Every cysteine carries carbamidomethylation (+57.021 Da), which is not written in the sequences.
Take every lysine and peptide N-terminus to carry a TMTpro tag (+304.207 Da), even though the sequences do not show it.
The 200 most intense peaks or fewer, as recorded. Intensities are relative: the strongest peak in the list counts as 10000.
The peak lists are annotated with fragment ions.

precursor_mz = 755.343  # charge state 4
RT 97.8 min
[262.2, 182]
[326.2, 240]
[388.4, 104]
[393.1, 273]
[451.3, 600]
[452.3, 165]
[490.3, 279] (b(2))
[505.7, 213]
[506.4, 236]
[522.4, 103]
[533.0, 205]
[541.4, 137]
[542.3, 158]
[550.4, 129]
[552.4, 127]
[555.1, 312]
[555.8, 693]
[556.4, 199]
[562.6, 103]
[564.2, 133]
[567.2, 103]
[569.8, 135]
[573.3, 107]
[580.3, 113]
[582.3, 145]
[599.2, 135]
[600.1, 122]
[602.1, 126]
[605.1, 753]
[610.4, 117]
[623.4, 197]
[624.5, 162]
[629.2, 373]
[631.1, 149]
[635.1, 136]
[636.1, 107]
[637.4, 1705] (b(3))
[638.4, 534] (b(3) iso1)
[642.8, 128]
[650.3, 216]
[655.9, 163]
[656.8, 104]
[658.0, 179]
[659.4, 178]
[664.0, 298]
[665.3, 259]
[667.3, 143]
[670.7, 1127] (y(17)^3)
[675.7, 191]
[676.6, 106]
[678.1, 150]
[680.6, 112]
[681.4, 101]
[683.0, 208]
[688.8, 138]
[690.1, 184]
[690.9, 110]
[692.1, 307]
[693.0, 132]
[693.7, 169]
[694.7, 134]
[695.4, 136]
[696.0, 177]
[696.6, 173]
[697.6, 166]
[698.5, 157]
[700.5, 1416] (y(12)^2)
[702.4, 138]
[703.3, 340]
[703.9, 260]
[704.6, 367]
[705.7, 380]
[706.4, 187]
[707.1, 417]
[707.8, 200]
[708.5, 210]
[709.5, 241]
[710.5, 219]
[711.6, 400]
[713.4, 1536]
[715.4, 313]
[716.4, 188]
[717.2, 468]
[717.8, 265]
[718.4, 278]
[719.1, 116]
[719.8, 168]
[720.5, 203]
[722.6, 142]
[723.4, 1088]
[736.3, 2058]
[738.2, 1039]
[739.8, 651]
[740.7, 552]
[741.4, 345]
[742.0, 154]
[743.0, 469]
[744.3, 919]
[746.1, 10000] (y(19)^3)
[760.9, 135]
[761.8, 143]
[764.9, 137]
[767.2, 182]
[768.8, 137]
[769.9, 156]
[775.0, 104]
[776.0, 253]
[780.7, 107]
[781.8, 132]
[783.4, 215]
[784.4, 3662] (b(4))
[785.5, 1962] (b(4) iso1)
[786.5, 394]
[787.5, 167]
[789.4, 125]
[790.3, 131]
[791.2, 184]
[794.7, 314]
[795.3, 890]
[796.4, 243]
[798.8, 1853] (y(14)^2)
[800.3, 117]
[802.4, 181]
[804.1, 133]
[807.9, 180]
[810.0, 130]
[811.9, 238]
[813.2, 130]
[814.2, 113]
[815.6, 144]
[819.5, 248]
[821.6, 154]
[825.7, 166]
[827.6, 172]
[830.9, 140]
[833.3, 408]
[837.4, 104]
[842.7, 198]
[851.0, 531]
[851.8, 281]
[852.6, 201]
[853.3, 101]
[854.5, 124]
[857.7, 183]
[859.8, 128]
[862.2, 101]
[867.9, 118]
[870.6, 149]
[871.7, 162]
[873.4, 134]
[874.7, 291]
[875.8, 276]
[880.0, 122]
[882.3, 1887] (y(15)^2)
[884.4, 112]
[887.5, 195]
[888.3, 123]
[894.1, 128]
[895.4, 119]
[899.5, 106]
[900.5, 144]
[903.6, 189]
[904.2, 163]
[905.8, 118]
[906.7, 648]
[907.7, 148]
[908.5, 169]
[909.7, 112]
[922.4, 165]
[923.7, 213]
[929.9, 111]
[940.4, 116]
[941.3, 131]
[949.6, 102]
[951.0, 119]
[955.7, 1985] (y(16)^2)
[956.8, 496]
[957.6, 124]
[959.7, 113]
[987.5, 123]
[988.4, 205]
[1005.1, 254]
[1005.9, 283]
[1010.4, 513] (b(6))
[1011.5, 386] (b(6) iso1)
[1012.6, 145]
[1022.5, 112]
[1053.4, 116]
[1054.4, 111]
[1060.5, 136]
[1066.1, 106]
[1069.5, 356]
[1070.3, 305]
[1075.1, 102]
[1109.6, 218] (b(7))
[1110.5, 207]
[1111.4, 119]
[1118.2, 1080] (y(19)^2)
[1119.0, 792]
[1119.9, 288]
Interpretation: NAFFPEVFS[+79.9663]PVPAEDESHEQDSR
Reliability: 0.55
Alternatives: NAFFPEVFSPVPAEDESHEQDS[+79.9663]R - 0.30; NAFFPEVFSPVPAEDES[+79.9663]HEQDSR - 0.15

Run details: The sample was sourced from Mus musculus. Sample conditions: strain: Collaborative Cross strains (mixed in multiplex); material: kidney; treatment: fasted 6 hours; extract: Fe-NTA phosphopeptide enrichment; multiplexed samples: male and female mice of 58 Collaborative Cross strains plus pooled reference. Protease: trypsin. The data were collected using CID fragmentation. MS2 resolution: low (0.5 m/z tolerance).